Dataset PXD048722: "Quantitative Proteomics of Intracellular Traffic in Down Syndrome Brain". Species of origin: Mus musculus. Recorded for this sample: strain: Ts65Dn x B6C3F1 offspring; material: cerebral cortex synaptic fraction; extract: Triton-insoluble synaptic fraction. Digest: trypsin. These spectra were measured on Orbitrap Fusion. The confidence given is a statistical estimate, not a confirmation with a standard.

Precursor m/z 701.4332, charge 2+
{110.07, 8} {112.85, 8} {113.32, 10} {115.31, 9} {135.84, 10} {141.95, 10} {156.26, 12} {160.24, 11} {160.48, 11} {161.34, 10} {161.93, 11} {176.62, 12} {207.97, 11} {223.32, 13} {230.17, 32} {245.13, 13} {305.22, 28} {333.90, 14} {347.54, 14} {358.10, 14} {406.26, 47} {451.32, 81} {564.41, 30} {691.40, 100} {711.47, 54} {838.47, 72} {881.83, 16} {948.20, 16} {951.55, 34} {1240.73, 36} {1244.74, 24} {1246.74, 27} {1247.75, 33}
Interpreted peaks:
305.22 cleaved tag
406.26 b1
451.32 y1
564.41 y2
691.40 b4
711.47 y3
838.47 b5
951.55 b6
Ranking:
1. [+304.2071]-TLGDFIK[+304.2071]: likely